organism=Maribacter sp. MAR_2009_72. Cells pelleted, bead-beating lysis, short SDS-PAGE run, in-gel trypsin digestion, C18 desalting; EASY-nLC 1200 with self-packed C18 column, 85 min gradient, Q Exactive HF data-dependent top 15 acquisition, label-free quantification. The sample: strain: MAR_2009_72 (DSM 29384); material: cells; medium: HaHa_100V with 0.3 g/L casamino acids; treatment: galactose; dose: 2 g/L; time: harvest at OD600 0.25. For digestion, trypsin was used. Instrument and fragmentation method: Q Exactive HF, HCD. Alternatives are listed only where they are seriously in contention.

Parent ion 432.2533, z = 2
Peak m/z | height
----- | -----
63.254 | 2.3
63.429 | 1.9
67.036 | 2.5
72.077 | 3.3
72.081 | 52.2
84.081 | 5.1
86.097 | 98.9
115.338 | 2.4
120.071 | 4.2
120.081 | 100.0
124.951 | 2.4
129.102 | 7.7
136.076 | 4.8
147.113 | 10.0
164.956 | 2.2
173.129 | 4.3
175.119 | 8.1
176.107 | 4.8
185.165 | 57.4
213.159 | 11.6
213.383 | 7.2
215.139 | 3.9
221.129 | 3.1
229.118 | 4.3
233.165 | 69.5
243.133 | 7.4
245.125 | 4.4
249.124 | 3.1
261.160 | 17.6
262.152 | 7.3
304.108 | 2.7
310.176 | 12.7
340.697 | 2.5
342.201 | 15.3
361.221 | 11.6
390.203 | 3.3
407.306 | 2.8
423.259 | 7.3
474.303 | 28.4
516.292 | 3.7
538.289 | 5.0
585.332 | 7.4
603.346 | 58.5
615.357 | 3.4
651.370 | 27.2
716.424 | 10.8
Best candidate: FLELVSR (good) or FIELVSR (speculative)
Mods: none
Calculated monoisotopic mass: 862.4913 Da
Precursor error: +0.9 ppm
Precursor neutral mass: 862.492 Da
Assignments under the best match: 72.081 (imm V), 86.097 (imm L/I), 120.081 (imm F), 175.119 (y1), 185.165 (internal LV-CO), 213.159 (internal LV), 215.139 (internal LE-CO), 233.165 (a2), 243.133 (internal LE), 245.125 (y2-NH3), 261.160 (b2), 262.152 (y2), 342.201 (internal ELV), 361.221 (y3), 390.203 (b3), 474.303 (y4), 585.332 (y5-H2O), 603.346 (y5), 716.424 (y6)